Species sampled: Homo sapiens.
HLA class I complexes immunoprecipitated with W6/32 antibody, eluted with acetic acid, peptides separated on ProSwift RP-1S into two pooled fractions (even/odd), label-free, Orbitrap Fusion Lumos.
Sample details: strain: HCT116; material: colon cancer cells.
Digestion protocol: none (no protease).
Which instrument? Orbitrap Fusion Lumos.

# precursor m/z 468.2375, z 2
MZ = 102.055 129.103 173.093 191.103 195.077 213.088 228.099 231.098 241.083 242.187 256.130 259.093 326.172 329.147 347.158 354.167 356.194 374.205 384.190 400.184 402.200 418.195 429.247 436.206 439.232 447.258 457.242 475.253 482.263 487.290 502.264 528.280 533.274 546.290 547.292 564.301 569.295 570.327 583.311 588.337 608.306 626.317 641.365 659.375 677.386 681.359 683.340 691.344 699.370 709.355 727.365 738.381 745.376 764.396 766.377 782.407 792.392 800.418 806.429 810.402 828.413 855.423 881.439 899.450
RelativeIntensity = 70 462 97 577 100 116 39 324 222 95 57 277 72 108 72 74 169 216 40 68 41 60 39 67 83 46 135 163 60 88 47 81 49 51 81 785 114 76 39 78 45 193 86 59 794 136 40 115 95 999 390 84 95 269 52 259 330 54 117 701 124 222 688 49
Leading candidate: EEIKSGTTA (prob. 99%)
Chemical formula: C38H66N10O17; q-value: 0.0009; Observed mass: 934.460 Da; Residues the ladder does not order: S5-T7, T8-A9
Marked peaks: a1 at 102.055; y2-H2O at 173.093; y2 at 191.103; a2 at 231.098; b2-H2O at 241.083; b2 at 259.093; int SGTT at 347.158; b3-H2O at 354.167; int KSGT at 374.205; y5-H2O at 418.195; y5 at 436.206; b4-H2O at 482.263; y6-H2O at 546.290; y6 at 564.301; b5-H2O at 569.295; b6-H2O at 626.317; y7-H2O at 659.375; y7 at 677.386; b7-H2O at 727.365; b7 at 745.376; y8 at 806.429; b8-H2O at 828.413